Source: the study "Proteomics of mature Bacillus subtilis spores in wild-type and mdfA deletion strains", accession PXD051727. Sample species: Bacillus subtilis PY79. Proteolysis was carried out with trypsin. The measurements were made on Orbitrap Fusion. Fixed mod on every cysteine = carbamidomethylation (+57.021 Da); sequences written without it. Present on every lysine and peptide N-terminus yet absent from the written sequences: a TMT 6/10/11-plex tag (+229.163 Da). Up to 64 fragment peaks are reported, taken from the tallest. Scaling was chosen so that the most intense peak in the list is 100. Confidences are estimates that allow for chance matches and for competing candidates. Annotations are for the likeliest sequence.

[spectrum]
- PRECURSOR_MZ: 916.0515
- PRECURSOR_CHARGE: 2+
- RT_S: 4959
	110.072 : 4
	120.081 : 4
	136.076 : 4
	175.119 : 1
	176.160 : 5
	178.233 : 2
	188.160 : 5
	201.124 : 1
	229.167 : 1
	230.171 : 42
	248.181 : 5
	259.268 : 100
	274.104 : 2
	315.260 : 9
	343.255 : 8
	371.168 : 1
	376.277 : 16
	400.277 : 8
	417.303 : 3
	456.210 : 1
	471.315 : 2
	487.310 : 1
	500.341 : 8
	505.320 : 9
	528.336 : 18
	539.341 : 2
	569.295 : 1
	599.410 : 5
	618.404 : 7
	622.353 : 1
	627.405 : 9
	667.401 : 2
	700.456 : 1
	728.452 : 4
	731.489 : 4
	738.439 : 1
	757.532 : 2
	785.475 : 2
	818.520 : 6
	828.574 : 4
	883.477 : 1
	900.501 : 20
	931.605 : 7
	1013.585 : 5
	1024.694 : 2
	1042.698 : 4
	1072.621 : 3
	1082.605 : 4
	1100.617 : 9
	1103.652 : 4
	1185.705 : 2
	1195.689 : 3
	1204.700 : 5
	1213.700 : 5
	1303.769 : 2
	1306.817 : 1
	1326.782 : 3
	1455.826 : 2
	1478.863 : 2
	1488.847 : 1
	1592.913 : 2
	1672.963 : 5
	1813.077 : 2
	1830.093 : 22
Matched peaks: intact tag (230.171); b7 (900.501); b3 (528.336); y1 (376.277); y2 (505.320); b9 (1100.617); b4 (627.405); a1 (315.260); b1 (343.255); a3 (500.341); b2 (400.277); y6 (931.605); y3 (618.404); y5 (818.520); a4 (599.410); y9 (1204.700); b8 (1013.585); b10 (1213.700); b5 (728.452); b9-H2O (1082.605); y8 (1103.652); y4 (731.489); b11 (1326.782); b10-H2O (1195.689); a9 (1072.621); b6 (785.475); y10 (1303.769); b12 (1455.826); a10 (1185.705); internal-TGD (274.104); y12 (1488.847); y2-H2O (487.310); internal-VT (201.124); a5 (700.456); b7-NH3 (883.477)
Proposed sequence: LGQVTGDLSLIEK [99%]
Molecular formula: C76[13C]8H145N17[15N]2O25
Calculated mass: 1830.0868 Da
Backbone bonds with an ion: 12 of 12
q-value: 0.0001
From protein: Uncharacterized protein YyaL (yyaL, P37512)
Position in protein: 558-570
Measured neutral mass: 1830.088 Da
Residues whose order the peaks leave open: none